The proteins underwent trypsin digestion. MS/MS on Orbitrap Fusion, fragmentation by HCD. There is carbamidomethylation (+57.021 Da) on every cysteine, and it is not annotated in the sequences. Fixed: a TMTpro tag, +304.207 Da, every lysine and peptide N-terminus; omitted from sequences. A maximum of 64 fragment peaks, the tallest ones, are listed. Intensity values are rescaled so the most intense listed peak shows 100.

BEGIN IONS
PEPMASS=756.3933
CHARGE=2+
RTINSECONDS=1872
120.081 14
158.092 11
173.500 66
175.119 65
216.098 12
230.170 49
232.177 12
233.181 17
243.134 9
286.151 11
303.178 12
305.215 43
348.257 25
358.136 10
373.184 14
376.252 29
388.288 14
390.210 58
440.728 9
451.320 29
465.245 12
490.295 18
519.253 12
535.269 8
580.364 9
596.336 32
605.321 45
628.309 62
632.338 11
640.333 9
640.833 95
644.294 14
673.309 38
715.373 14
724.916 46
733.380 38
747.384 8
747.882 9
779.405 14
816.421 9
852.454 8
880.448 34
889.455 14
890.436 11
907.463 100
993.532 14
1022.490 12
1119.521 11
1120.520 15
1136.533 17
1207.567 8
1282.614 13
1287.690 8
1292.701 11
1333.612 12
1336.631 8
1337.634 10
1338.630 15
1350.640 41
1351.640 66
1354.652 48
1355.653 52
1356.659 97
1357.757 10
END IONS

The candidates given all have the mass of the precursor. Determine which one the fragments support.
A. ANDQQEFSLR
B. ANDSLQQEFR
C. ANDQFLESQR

The answer is C, ANDQFLESQR. Counting the matched b and y ions gives 10 for A, 7 for B and 15 for C.

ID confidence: near certain
Peaks accounted for: F immonium 120.08, y1-NH3+ 158.09, y1+ 175.12, y2-NH3+ 286.15, y2+ 303.18, tag ion 305.22, a1+ 348.26, int NDQ 358.14, y3-NH3+ 373.18, b1+ 376.25, y3+ 390.21, b2+ 490.30, y4+ 519.25, b3+ 605.32, y5+ 632.34, b4-H2O+ 715.37, b4+ 733.38, prec-H2O++ 747.38, prec-NH3++ 747.88, y6+ 779.41, a5+ 852.45, b5+ 880.45, y7-H2O+ 889.46, y7-NH3+ 890.44, y7+ 907.46, b6+ 993.53, y8+ 1022.49, y9+ 1136.53